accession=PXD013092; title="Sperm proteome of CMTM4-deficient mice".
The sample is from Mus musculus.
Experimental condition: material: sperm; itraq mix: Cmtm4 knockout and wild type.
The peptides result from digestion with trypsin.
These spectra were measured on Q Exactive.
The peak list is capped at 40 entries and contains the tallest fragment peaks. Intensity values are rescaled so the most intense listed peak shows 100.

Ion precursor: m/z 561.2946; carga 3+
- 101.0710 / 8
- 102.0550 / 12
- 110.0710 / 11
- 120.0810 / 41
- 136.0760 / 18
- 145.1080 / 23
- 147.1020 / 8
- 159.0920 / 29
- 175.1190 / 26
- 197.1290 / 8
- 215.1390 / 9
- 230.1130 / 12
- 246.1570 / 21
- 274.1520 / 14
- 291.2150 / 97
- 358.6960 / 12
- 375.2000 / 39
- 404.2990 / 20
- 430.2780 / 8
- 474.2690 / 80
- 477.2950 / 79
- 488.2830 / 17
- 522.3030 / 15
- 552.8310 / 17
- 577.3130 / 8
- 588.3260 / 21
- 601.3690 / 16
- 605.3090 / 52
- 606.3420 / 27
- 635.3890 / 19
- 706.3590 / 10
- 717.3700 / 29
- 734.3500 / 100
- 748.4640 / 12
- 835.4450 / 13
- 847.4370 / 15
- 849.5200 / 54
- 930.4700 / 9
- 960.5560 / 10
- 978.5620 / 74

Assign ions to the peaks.
101.0710 -> imm Q, 102.0550 -> imm E, 145.1080 -> cleaved tag, 159.0920 -> imm W, 197.1290 -> internal LT-H2O, 215.1390 -> internal LT, 230.1130 -> internal TQ, 246.1570 -> b1, 291.2150 -> y1, 358.6960 -> y4-H2O^2, 375.2000 -> b2, 474.2690 -> b3, 477.2950 -> y2, 577.3130 -> a4, 588.3260 -> y3-H2O, 605.3090 -> b4, 606.3420 -> y3, 706.3590 -> a5, 717.3700 -> y4-NH3, 734.3500 -> b5, 835.4450 -> y5, 847.4370 -> b6, 930.4700 -> b7-H2O

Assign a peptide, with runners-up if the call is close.
[+144.1021]-TEVMELTQEWK[+144.1021] (confidence 99%)

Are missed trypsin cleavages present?
There are none.

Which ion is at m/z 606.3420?
The peak at m/z 606.3420 is y3: the last 3 residues (EWK), charge 1+.